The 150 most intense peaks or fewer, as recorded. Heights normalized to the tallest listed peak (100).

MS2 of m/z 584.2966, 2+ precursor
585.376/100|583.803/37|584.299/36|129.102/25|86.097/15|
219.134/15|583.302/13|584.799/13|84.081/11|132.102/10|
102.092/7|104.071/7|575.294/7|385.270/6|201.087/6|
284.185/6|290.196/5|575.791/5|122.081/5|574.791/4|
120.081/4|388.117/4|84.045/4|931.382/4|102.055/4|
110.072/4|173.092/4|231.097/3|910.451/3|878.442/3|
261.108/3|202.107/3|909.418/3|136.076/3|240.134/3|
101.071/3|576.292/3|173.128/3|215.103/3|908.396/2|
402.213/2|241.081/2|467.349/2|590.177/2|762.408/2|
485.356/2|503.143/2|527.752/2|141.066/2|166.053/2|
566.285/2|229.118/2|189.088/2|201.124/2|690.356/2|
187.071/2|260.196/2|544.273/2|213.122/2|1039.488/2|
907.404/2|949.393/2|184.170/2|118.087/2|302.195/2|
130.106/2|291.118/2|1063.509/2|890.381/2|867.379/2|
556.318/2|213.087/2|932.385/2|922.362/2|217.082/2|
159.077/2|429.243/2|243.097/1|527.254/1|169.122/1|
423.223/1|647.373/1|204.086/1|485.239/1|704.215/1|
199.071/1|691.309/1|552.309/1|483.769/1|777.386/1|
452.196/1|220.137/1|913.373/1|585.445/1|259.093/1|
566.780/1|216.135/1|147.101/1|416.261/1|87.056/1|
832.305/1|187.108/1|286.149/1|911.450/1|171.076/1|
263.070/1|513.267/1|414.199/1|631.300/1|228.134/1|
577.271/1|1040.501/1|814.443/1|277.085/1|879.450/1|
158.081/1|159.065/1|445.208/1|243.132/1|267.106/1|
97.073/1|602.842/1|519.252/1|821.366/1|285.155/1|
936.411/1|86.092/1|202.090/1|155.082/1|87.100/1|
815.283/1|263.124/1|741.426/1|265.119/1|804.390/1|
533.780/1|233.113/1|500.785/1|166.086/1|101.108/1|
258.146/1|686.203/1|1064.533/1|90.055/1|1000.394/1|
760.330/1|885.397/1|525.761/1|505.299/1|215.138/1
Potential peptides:
1. KEFEEASSKL: very likely
Modifications: none; Formula: C51H82N12O19; Monoisotopic mass: 1166.5819 Da; Bond coverage: 6 of 9; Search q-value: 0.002; Protein: Regulation of nuclear pre-mRNA domain-containing protein 2 (RPRD2, Q5VT52); Protein positions: 241-250; Protein's organism: Homo sapiens; Order not fixed by the main ion series: F3-E5, A6-S7
Annotation:
m/z 584.30: parent(2+)
m/z 86.10: Imm-L/I
m/z 584.80: parent(2+) M+1
m/z 84.08: Imm-K-NH3
m/z 132.10: y1
m/z 575.29: parent-H2O(2+)
m/z 575.79: parent-H2O(2+) M+1
m/z 120.08: Imm-F
m/z 84.05: Imm-E-H2O
m/z 102.06: Imm-E
m/z 910.45: y8
m/z 240.13: b2-H2O
m/z 576.29: parent-H2O(2+) M+2
m/z 908.40: b8
m/z 260.20: y2
m/z 1039.49: y9
m/z 890.38: b8-H2O
m/z 911.45: y8 M+1
m/z 821.37: b7
m/z 87.10: Imm-L/I M+1
m/z 101.11: a1
m/z 258.15: b2
m/z 505.30: y5

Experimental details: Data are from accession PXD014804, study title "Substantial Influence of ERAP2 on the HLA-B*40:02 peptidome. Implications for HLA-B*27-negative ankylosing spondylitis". The biological source of the sample is Homo sapiens. The sample: strain: HMy2.C1R transfected with HLA-B*40:02; material: B lymphoblastoid cells; extract: HLA class I-bound peptides (W6/32 immunoaffinity, acid elution). The samples were not digested with a protease. Instrument: Q Exactive, HCD.